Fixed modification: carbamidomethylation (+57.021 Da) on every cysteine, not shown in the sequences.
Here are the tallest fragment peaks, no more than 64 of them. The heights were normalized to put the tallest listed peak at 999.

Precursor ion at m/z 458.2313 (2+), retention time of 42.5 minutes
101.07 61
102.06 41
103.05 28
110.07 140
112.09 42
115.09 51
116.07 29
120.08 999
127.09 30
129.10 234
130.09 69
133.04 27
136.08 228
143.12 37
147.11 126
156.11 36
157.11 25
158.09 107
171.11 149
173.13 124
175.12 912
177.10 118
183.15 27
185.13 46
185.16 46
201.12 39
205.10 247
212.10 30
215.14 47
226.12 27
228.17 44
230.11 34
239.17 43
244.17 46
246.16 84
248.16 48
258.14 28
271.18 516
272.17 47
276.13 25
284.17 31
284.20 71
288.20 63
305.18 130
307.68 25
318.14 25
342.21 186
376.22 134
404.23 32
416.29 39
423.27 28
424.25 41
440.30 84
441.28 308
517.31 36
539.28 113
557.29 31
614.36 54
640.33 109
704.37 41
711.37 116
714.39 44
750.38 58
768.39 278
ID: FGATYAGTK (high)
Modifications: none; Chemical formula: C42H62N10O13; Theoretical neutral mass: 914.4498 Da; Precursor mass error: -1.9 ppm; Matched intensity: 44%; Backbone bonds with an ion: 8 of 8; Precursor neutral mass: 914.448 Da
Interpreted peaks: 120.08 is immonium F | 129.10 is y1-H2O | 130.09 is y1-NH3 | 136.08 is immonium Y | 147.11 is y1 | 177.10 is a2 | 205.10 is b2 | 212.10 is int(GAT-H2O) | 230.11 is int(GAT) | 248.16 is y2 | 276.13 is b3 | 305.18 is y3 | 376.22 is y4 | 539.28 is y5 | 640.33 is y6 | 711.37 is y7 | 750.38 is y8-H2O | 768.39 is y8

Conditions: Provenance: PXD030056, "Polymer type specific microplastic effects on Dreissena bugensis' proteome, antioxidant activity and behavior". This sample is of Dreissena rostriformis bugensis origin. Recorded for this sample: material: digestive gland. The protease used was trypsin. Tandem mass spectra were obtained on Q Exactive HF-X.